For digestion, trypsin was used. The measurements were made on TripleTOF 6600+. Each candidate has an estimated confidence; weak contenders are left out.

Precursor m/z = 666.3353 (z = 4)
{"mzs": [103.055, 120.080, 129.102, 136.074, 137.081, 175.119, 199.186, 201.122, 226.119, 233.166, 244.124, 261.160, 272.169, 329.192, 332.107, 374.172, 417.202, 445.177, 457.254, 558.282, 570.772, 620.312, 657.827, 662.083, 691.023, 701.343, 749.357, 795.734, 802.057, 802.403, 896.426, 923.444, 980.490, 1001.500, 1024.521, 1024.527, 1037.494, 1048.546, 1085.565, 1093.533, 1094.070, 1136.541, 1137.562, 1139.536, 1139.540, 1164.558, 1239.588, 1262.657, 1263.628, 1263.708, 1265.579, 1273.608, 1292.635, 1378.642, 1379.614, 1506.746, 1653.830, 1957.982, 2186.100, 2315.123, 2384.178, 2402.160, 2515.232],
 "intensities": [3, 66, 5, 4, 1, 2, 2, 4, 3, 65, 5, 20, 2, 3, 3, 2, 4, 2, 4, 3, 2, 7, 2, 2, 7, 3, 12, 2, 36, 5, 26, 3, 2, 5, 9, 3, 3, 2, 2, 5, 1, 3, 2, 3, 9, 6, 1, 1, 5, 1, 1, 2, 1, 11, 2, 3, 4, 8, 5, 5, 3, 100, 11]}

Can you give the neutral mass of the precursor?
2661.312 Da = 4 × (m/z − 1.00728).

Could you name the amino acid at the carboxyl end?
Arginine, written R.

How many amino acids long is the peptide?
22 residues in total.

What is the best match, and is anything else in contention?
FLSEDILTRGEYVDKFEYQGPR - very strong

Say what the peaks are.
Imm-F (120.080) | Imm-Y (136.074) | y1 (175.119) | internal-LS (201.122) | a2 (233.166) | b2 (261.160) | y2 (272.169) | y3 (329.192) | internal-SED (332.107) | y4 (457.254) | b10-NH3^2 (558.282) | y5 (620.312) | prec-NH3^4 (662.083) | y17^3 (691.023) | y11^2 (701.343) | y6 (749.357) | y7 (896.426) | y8 (1024.521) | y18^2 (1093.533) | y9 (1139.540) | b13-NH3 (1506.746) | y16 (1957.982) | y18 (2186.100) | y19 (2315.123) | y20-H2O (2384.178) | y20 (2402.160) | y21 (2515.232)